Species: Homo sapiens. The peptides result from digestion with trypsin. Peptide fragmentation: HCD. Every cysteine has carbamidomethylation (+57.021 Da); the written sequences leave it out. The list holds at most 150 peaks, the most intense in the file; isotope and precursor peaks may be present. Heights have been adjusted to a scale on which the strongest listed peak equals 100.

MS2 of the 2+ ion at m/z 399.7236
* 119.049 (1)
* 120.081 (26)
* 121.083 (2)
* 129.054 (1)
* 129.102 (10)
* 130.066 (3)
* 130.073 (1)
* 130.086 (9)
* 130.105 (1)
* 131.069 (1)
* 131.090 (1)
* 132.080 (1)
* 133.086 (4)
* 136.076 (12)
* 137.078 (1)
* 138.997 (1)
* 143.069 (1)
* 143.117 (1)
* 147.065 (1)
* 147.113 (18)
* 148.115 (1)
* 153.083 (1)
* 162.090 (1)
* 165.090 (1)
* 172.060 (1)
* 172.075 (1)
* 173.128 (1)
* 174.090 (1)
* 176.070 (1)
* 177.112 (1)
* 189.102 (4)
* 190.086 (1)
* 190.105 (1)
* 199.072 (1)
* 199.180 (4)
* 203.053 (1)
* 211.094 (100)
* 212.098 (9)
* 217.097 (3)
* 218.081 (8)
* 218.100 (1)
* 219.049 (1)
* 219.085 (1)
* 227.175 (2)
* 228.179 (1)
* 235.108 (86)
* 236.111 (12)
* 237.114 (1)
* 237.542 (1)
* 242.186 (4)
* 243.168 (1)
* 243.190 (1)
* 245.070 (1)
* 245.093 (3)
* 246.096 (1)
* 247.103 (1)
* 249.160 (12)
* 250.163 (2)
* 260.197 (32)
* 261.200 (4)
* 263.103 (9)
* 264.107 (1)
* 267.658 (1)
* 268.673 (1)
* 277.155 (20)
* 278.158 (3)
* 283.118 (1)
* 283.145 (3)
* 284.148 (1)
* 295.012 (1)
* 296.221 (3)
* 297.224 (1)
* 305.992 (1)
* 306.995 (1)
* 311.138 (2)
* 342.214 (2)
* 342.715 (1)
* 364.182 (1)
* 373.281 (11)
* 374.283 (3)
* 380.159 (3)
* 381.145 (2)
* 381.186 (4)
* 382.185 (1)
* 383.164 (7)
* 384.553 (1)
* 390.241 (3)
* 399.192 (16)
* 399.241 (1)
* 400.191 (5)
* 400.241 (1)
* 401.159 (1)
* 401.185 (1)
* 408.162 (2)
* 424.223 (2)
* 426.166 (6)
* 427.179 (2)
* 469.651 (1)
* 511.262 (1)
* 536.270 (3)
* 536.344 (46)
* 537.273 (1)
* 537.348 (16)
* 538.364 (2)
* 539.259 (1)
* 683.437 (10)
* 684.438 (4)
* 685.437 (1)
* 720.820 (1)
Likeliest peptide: N[+0.9840]FYIIK - 0.99
Error: +0.4 ppm | Share of listed intensity explained: 63% | Protein: Tyrosine--tRNA ligase, mitochondrial (YARS2, Q9Y2Z4) | Protein positions: 468-473 | Protein's organism: Homo sapiens | Precursor neutral mass: 797.433 Da | Residues the ladder does not order: N1-F2
Peak labels: 235.11 is a2; 536.34 is y4; 260.20 is y2; 120.08 is imm(F); 277.16 is int(YI); 147.11 is y1; 537.35 is y4 isotope; 249.16 is int(YI-CO); 136.08 is imm(Y); 236.11 is a2 isotope; 373.28 is y3; 129.10 is y1-H2O; 130.09 is y1-NH3; 263.10 is b2; 426.17 is b3; 261.20 is y2 isotope; 242.19 is y2-H2O; 199.18 is int(II-CO); 245.09 is b2-H2O; 278.16 is int(YI) isotope; 374.28 is y3 isotope; 283.15 is int(FY-CO); 390.24 is int(YII); 424.22 is int(FYI); 311.14 is int(FY); 121.08 is imm(F) isotope; 250.16 is int(YI-CO) isotope; 227.18 is int(II); 264.11 is b2 isotope; 148.12 is y1 isotope; 137.08 is imm(Y) isotope; 237.11 is a2 2nd isotope; 268.67 is y4++; 243.19 is y2-H2O isotope; 284.15 is int(FY-CO) isotope; 246.10 is b2-H2O isotope; 243.17 is y2-NH3; 228.18 is int(II) isotope; 131.09 is y1-NH3 isotope